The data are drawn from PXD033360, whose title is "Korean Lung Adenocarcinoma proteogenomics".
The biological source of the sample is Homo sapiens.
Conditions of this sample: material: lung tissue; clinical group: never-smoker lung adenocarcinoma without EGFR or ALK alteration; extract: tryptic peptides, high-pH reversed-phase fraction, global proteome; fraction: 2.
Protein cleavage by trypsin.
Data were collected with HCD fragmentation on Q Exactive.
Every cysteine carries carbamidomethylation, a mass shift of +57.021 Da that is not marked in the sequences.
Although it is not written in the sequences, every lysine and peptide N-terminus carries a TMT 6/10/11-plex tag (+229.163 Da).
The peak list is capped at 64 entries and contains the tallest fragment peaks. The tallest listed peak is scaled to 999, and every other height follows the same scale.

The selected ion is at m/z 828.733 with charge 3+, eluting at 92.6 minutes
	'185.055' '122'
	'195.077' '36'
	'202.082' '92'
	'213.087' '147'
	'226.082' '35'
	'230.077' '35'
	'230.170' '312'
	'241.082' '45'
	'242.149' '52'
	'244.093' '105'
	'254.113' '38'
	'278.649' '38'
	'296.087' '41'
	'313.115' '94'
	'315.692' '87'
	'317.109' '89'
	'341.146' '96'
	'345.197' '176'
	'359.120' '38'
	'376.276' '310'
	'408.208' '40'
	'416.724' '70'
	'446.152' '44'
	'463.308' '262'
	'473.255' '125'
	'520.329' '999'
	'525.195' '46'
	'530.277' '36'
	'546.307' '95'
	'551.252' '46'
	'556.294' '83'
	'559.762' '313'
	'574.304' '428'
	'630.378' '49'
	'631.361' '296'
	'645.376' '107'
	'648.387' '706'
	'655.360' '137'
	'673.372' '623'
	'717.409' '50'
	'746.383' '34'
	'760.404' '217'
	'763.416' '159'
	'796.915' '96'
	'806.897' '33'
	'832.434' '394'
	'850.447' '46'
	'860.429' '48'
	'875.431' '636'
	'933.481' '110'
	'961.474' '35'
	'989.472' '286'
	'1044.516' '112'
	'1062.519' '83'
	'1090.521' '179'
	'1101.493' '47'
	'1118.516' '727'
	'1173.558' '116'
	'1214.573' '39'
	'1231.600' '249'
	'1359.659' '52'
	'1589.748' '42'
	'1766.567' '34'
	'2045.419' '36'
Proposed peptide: DQTVSDNELQEM(+15.99)SNQGSK
Confidence: 99%
Mods: oxidation on M12 | Calculated monoisotopic mass: 2483.1852 Da | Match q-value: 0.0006 | From protein: Clusterin (CLU, P10909) | Residues: 23-40 | Organism: Homo sapiens | Measured neutral mass: 2483.177 Da | Peptide ends: one end was not made by the enzyme
Assignments: 376.276 y1; 463.308 y2; 520.329 y3; 648.387 y4; 345.197 b1; 473.255 b2; 574.304 b3; 673.372 b4; 760.404 b5; 875.431 b6; 989.472 b7; 1118.516 b8; 1231.600 b9; 1359.659 b10; 630.378 y4-H2O; 631.361 y4-NH3; 315.692 y4-H2O++; 832.434 y6-NH3; 416.724 y6-NH3++; 556.294 b3-H2O; 655.360 b4-H2O; 1101.493 b8-NH3; 1214.573 b9-NH3; 546.307 a3; 645.376 a4; 961.474 a7; 1090.521 a8; 202.082 internal SN; 226.082 internal NE-H2O; 230.077 internal DN; 242.149 internal LQ; 244.093 internal NE; 317.109 internal SDN; 359.120 internal DNE; 446.152 internal SDNE; 230.170 cleaved tag